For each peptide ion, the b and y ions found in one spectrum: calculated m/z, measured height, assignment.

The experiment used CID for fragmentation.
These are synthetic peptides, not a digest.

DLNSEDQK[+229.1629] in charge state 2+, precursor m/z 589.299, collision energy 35
#1 229.1183 65 = b2
#2 343.1612 161 = b3
#3 374.7056 32 = y4 2+
#4 376.2757 968 = y1
#5 418.2216 226 = y5 2+
#6 430.1932 194 = b4
#7 475.2430 1000 = y6 2+
#8 504.3343 548 = y2
#9 531.7851 194 = y7 2+
#10 559.2358 548 = b5
#11 619.3613 871 = y3
#12 674.2628 258 = b6
#13 748.4039 258 = y4
#14 802.3214 452 = b7
#15 835.4359 516 = y5
#16 949.4788 194 = y6

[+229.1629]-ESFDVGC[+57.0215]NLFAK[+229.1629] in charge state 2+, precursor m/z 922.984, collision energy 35
#1 359.2128 110 = b1
#2 376.2757 180 = y1
#3 446.2448 70 = b2
#4 447.3128 170 = y2
#5 593.3132 80 = b3
#6 594.3813 180 = y3
#7 626.8315 10 = y9 2+
#8 707.4653 140 = y4
#9 708.3402 1000 = b4
#10 807.4086 220 = b5
#11 821.5082 70 = y5
#12 864.4301 90 = b6
#13 981.5389 80 = y6
#14 1024.4607 50 = b7
#15 1038.5604 330 = y7
#16 1137.6288 680 = y8
#17 1138.5037 520 = b8
#18 1251.5876 140 = b9
#19 1252.6558 180 = y9
#20 1398.6561 150 = b10
#21 1399.7241 180 = y10
#22 1469.6932 130 = b11
#23 1486.7562 120 = y11

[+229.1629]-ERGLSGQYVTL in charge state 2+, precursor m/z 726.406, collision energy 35
#1 233.1496 30 = y2
#2 359.2128 20 = b1
#3 415.2401 10 = b6 2+
#4 479.2694 210 = b7 2+
#5 515.3139 20 = b2
#6 547.3036 250 = y10 2+
#7 560.8011 560 = b8 2+
#8 610.3353 1000 = b9 2+
#9 660.8591 630 = b10 2+
#10 685.4194 30 = b4
#11 772.4515 20 = b5
#12 829.4730 20 = b6
#13 957.5315 120 = b7
#14 1093.6000 30 = y10
#15 1120.5948 140 = b8
#16 1219.6632 130 = b9

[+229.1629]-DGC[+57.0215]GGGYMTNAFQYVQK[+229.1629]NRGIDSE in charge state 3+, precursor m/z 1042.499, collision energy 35
#1 345.1971 333 = b1
#2 562.2493 167 = b3
#3 676.2922 167 = b5
#4 733.3137 333 = b6
#5 790.3690 333 = y7
#6 896.3770 833 = b7
#7 942.4943 167 = y14 2+
#8 999.5157 500 = y15 2+
#9 1027.4175 333 = b8
#10 1128.4651 167 = b9
#11 1147.6268 167 = y8
#12 1168.5638 333 = b17 2+
#13 1225.6022 500 = y19 2+
#14 1242.5081 333 = b10
#15 1254.1129 167 = y20 2+
#16 1275.6854 333 = y9
#17 1282.6237 333 = y21 2+
#18 1313.5452 500 = b11
#19 1332.1466 167 = b20 2+
#20 1374.7539 333 = y10
#21 1391.1498 1000 = y23 2+
#22 1460.6136 167 = b12
#23 1537.8171 167 = y11

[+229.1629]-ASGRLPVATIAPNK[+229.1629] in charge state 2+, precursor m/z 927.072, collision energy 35
#1 301.2073 70 = b1
#2 376.2757 180 = y1
#3 388.2393 20 = b2
#4 490.3187 60 = y2
#5 541.8296 50 = b9 2+
#6 570.3529 50 = y9 2+
#7 587.3714 1000 = y3
#8 598.3716 40 = b10 2+
#9 601.3619 240 = b4
#10 626.8950 10 = y10 2+
#11 633.8902 70 = b11 2+
#12 658.4086 430 = y4
#13 682.4166 20 = b12 2+
#14 714.4460 70 = b5
#15 733.4562 40 = y12 2+
#16 739.4380 110 = b13 2+
#17 771.4926 110 = y5
#18 776.9722 140 = y13 2+
#19 811.4988 20 = b6
#20 910.5671 120 = b7
#21 943.5774 90 = y7
#22 981.6043 110 = b8
#23 1042.6458 20 = y8
#24 1082.6520 70 = b9
#25 1139.6986 300 = y9
#26 1195.7361 330 = b10
#27 1252.7826 150 = y10
#28 1266.7732 900 = b11
#29 1363.8259 10 = b12
#30 1408.8838 20 = y11
#31 1477.8688 130 = b13
#32 1552.9373 50 = y13

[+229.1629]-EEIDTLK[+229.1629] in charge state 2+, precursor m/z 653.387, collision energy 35
#1 359.2128 130 = b1
#2 376.2757 300 = y1
#3 488.2554 340 = b2
#4 489.3598 120 = y2
#5 590.4075 920 = y3
#6 601.3395 160 = b3
#7 705.4344 210 = y4
#8 716.3664 1000 = b4
#9 817.4141 140 = b5
#10 818.5185 270 = y5
#11 930.4982 130 = b6
#12 947.5611 230 = y6